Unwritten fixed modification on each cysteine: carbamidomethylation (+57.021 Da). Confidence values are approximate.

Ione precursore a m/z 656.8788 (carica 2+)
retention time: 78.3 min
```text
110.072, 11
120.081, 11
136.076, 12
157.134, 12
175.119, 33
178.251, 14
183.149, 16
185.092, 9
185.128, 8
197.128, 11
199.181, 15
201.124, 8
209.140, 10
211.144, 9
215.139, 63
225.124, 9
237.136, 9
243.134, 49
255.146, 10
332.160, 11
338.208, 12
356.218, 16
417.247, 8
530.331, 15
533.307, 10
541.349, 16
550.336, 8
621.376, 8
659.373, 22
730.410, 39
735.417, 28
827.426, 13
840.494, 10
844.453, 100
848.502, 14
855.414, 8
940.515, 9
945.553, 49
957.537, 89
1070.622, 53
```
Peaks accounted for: 175.119 is y1; 417.247 is y3; 530.331 is y4; 659.373 is y5; 730.410 is y6; 844.453 is y7; 957.537 is y8; 1070.622 is y9; 243.134 is b2; 356.218 is b3; 827.426 is y7-NH3; 940.515 is y8-NH3; 225.124 is b2-H2O; 338.208 is b3-H2O; 215.139 is a2
Call: EIILNAELIER (confidence 0.99)
Precursor mass error: +2.5 ppm; Bond coverage: 8 of 10; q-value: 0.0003; Taxon: Moorella thermoacetica; Observed mass: 1311.743 Da; Stretches of unproven order: E1-I2, I9-E10
Probably mixed in: DKHVVEVTIPLNGYILR, 3+, precursor 656.04. Ions: 621.376 is y5; 735.417 is y6; 848.502 is y7; 945.553 is y8

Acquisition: The sample under study is from Moorella thermoacetica ATCC 39073. Conditions of this sample: strain: ATCC 39073. Digestion protease: trypsin. Run on Orbitrap Fusion Lumos, fragmented with HCD.